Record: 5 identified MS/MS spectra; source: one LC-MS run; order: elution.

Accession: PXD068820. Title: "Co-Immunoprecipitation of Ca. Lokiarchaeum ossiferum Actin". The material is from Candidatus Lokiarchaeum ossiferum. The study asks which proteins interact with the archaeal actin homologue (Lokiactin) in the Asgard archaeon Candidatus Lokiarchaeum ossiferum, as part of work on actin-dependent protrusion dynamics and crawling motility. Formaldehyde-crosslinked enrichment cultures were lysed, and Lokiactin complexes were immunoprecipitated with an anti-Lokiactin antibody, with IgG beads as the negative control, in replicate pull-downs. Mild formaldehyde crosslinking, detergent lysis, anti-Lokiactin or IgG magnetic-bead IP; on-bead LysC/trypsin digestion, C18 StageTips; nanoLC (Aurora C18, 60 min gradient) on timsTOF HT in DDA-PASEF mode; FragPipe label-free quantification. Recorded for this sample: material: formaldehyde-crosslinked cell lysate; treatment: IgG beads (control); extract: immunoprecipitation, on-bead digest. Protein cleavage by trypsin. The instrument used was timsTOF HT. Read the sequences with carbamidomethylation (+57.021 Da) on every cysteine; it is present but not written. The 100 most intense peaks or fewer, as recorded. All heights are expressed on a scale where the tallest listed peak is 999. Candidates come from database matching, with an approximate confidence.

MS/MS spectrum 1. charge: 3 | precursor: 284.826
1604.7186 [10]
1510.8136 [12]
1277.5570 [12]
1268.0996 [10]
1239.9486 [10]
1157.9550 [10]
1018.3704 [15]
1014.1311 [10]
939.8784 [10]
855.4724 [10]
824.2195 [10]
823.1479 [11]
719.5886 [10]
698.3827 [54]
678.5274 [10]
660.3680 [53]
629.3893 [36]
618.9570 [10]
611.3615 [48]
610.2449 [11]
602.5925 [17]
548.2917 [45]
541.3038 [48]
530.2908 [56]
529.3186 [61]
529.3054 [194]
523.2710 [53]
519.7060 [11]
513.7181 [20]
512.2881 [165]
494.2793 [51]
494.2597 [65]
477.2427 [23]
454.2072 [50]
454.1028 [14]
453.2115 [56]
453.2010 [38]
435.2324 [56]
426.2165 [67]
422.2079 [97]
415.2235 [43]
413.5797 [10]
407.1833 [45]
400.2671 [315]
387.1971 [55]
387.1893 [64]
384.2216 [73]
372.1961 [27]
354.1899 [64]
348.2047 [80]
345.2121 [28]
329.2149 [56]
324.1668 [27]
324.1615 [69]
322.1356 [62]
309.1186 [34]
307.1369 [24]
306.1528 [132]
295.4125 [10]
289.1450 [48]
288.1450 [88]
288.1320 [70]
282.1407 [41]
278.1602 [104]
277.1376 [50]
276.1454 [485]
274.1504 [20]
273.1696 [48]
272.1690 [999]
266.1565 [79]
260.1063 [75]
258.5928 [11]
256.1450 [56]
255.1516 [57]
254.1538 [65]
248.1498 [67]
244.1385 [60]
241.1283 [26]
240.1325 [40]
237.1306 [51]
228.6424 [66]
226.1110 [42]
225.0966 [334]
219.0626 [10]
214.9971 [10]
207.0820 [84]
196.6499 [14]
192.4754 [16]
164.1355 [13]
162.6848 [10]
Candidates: {"HSVEKPR": 0.90}
Formula: C36H61N13O11 | Calculated monoisotopic mass: 851.4613 Da | Bonds covered: 4 of 6 | Neutral mass: 851.456 Da | Stretches of unproven order: H1-S2, P6-R7
Matched peaks: 272.1690 -> y2; 400.2671 -> y3; 529.3054 -> y4; 225.0966 -> b2; 324.1668 -> b3; 453.2115 -> b4; 512.2881 -> y4-NH3; 611.3615 -> y5-NH3; 698.3827 -> y6-NH3; 306.1528 -> b3-H2O; 273.1696 -> y2+i

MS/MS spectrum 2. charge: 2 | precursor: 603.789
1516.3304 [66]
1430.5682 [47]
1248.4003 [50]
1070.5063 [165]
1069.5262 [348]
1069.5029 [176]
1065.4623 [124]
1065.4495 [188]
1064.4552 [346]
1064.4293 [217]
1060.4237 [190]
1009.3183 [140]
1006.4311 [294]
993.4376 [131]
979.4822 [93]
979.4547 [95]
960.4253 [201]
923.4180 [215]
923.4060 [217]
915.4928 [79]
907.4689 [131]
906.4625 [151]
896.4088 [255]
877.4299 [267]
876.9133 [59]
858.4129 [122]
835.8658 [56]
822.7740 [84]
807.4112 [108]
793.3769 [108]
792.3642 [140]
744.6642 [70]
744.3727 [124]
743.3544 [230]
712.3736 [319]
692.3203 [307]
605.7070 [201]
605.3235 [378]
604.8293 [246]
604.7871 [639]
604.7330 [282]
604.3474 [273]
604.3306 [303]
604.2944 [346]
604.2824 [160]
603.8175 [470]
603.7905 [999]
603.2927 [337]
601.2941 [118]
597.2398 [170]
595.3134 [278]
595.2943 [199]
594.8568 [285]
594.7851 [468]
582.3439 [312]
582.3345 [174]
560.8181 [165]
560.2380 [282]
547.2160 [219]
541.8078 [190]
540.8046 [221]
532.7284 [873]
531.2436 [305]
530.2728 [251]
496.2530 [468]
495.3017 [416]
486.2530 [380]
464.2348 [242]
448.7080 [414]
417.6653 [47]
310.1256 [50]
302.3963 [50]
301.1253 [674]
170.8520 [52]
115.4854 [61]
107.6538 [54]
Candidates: {"HYITNNSETK": 0.90}
Formula: C51H79N15O19 | Calculated monoisotopic mass: 1205.5677 Da | Bonds covered: 4 of 9 | Neutral mass: 1205.563 Da | Stretches of unproven order: I3-T4, S7-K10
Matched peaks: 464.2348 -> y4; 692.3203 -> y6; 906.4625 -> y8; 1069.5262 -> y9; 301.1253 -> b2; 743.3544 -> b6; 594.7851 -> precursor-H2O²⁺; 603.7905 -> precursor²⁺; 604.2944 -> precursor²⁺+i; 907.4689 -> y8+i

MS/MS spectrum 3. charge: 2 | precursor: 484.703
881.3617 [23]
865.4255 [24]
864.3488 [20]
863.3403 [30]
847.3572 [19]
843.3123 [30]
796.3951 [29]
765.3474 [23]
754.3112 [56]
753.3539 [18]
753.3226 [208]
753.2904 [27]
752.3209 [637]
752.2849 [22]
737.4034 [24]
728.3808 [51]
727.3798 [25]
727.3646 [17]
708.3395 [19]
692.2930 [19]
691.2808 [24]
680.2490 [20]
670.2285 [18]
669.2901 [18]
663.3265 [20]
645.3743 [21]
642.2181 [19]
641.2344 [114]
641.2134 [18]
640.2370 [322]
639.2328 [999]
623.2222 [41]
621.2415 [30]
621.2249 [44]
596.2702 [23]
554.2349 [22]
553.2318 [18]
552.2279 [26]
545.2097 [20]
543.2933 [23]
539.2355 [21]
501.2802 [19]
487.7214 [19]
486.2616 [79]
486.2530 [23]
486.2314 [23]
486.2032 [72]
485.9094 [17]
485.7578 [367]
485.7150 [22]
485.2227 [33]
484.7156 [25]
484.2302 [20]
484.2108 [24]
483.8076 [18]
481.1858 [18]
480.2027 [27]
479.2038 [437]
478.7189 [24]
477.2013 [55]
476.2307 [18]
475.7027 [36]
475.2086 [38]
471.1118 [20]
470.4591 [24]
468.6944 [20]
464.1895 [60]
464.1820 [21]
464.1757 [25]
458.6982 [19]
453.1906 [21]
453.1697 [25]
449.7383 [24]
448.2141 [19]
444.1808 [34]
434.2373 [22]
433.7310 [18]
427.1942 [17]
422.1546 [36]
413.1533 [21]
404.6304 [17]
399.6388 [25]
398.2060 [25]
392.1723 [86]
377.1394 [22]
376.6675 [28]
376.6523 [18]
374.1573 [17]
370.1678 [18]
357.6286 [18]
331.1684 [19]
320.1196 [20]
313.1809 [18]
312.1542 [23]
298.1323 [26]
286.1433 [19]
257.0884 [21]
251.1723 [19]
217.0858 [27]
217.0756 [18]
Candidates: {"SEICSGCR": 0.99}
Formula: C35H61N13O15S2 | Calculated monoisotopic mass: 967.3852 Da | Bonds covered: 5 of 7 | Neutral mass: 967.391 Da | Stretches of unproven order: G6-R8
Matched peaks: 392.1723 -> y3; 479.2038 -> y4; 639.2328 -> y5; 320.1196 -> y5²⁺; 752.3209 -> y6; 376.6675 -> y6²⁺; 881.3617 -> y7; 217.0858 -> b2; 621.2249 -> y5-H2O; 863.3403 -> y7-H2O; 312.1542 -> b3-H2O; 475.7027 -> precursor-H2O²⁺; 480.2027 -> y4+i; 640.2370 -> y5+i; 641.2344 -> y5+2i; 753.3226 -> y6+i; 864.3488 -> y7-H2O+i

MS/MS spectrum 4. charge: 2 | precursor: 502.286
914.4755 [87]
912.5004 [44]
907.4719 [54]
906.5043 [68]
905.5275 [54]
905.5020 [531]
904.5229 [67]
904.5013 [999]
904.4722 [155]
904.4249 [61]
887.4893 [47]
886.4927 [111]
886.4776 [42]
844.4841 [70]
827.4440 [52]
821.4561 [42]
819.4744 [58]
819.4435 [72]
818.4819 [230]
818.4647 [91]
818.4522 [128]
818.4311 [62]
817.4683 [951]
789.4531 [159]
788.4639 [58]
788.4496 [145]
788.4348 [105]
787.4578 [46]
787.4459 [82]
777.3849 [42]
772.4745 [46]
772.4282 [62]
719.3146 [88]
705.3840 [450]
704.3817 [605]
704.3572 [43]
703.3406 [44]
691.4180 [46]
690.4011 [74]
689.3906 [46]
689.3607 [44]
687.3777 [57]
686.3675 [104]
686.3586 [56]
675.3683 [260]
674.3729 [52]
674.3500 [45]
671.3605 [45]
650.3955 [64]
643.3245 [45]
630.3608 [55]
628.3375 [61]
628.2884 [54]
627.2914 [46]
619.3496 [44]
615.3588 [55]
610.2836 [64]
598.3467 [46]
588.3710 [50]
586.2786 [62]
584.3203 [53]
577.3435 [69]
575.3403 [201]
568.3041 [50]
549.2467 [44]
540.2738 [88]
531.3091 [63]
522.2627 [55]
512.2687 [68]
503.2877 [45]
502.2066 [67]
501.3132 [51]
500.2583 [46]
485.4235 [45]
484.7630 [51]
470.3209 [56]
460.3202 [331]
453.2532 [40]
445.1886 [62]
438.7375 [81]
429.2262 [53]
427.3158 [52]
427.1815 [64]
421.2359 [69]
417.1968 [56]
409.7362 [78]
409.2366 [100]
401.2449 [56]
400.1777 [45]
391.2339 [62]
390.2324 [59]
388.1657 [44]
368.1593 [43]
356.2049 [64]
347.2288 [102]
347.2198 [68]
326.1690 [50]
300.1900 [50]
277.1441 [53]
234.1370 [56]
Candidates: {"VSLEDLSLK": 0.99}
Formula: C44H78N10O16 | Calculated monoisotopic mass: 1002.5597 Da | Bonds covered: 6 of 8 | Neutral mass: 1002.557 Da | Stretches of unproven order: S7-K9
Matched peaks: 347.2288 -> y3; 460.3202 -> y4; 575.3403 -> y5; 704.3817 -> y6; 817.4683 -> y7; 409.2366 -> y7²⁺; 904.5013 -> y8; 300.1900 -> b3; 686.3675 -> y6-H2O; 886.4927 -> y8-H2O; 409.7362 -> y7²⁺+i; 705.3840 -> y6+i; 818.4647 -> y7+i; 819.4744 -> y7+2i; 887.4893 -> y8-H2O+i; 905.5020 -> y8+i; 906.5043 -> y8+2i

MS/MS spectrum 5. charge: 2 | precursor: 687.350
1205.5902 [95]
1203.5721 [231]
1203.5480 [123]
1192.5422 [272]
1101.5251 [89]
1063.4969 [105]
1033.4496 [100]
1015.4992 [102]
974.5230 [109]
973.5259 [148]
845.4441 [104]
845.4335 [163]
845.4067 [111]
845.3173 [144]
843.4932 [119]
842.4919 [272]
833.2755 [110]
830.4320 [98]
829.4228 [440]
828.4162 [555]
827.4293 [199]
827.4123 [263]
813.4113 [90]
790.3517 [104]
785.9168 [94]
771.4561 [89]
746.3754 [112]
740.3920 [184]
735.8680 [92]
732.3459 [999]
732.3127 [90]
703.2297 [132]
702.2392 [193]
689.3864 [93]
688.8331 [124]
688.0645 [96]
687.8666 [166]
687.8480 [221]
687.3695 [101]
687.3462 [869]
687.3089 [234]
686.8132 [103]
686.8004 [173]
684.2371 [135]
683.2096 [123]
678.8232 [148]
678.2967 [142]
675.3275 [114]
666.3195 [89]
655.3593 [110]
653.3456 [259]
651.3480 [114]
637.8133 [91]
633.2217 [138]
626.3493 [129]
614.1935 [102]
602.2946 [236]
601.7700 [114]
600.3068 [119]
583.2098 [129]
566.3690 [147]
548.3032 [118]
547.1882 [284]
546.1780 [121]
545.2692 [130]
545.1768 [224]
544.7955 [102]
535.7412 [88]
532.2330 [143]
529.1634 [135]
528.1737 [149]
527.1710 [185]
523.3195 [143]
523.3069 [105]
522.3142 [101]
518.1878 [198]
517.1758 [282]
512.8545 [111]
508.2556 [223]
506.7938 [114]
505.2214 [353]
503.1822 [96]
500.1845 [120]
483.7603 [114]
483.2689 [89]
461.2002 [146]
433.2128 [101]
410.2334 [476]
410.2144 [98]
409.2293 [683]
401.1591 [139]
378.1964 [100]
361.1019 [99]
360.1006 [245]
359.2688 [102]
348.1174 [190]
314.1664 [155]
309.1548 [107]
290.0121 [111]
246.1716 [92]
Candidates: {"GIDDMAQHFLVK": 0.90}
Formula: C61H96N16O18S | Calculated monoisotopic mass: 1372.6809 Da | Bonds covered: 5 of 11 | Neutral mass: 1372.685 Da | Stretches of unproven order: G1-I2, Q7-F9, L10-K12
Matched peaks: 359.2688 -> y3; 771.4561 -> y6; 842.4919 -> y7; 973.5259 -> y8; 1203.5721 -> y10; 602.2946 -> y10²⁺; 401.1591 -> b4; 678.8232 -> precursor-NH3²⁺; 687.3462 -> precursor²⁺; 687.8480 -> precursor²⁺+i; 843.4932 -> y7+i; 974.5230 -> y8+i